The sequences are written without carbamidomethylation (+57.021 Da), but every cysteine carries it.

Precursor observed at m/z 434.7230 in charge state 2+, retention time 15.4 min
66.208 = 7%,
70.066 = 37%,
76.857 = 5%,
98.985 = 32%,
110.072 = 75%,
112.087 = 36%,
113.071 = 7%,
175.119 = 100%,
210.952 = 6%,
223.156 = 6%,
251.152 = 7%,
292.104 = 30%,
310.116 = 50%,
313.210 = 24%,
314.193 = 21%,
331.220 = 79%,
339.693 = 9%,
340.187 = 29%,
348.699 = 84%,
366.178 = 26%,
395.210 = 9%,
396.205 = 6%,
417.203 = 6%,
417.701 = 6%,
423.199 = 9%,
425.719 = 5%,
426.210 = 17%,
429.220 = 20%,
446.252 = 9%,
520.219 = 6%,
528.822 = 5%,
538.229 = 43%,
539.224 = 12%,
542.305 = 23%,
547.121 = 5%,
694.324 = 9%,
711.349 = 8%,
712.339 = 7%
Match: GDHLDRR, probability 0.98
Mods: none
Elemental formula: C34H57N15O12
Organism: Mus musculus
Fragment matches: 175.119 y1; 331.220 y2; 446.252 y3; 348.699 y5 2+; 310.116 b3; 423.199 b4; 538.229 b5; 694.324 b6; 313.210 y2-H2O; 314.193 y2-NH3; 429.220 y3-NH3; 542.305 y4-NH3; 339.693 y5-H2O 2+; 340.187 y5-NH3 2+; 292.104 b3-H2O; 520.219 b5-H2O; 425.719 prec-H2O 2+; 426.210 prec-NH3 2+; 223.156 int. HL-CO; 251.152 int. HL; 366.178 int. DHL; 110.072 H immonium; 112.087 R-NH3 immonium

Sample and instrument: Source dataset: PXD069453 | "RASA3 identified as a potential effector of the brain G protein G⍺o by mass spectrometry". The material is from Mus musculus. Sample details: material: whole brain lysate immunoprecipitate; treatment: anti-Gαo IP, GDP; dose: 100 µM nucleotide; extract: gel plug in-gel tryptic digest. The proteins underwent trypsin digestion. The mass spectrometer was Q Exactive Plus.